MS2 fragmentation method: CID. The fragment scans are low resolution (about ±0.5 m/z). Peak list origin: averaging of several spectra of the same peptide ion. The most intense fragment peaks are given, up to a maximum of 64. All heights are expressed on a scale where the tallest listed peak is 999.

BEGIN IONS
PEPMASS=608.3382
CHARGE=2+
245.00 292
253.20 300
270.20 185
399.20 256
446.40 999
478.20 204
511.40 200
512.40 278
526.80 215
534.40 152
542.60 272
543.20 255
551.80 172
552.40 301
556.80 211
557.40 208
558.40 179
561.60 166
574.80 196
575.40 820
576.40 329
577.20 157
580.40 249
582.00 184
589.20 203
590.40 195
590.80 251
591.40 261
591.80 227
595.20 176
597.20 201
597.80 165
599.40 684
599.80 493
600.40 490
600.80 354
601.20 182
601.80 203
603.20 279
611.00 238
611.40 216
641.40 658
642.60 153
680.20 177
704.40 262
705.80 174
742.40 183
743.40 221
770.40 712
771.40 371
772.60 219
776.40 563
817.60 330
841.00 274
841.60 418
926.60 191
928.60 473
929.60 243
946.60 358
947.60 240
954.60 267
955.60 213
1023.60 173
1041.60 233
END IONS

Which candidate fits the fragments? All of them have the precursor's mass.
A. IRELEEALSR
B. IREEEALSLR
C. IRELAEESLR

(A)
b and y ions that find a matching peak: 15 for A, 8 for B and 10 for C.

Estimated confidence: very strong
Ions assigned: y4+ at 446.40, y5+ at 575.40, y6+ at 704.40, y7+ at 817.60, y8+ at 946.60, b2+ at 270.20, b3+ at 399.20, b4+ at 512.40, b5+ at 641.40, b6+ at 770.40, b7+ at 841.60, b8+ at 954.60, b9+ at 1041.60, y5-H2O+ at 557.40, b2-NH3+ at 253.20, b9-H2O+ at 1023.60, a8+ at 926.60, prec-H2O++ at 599.40, y5+ 13C at 576.40, b5+ 13C at 642.60, b6+ 13C at 771.40, y8+ 13C at 947.60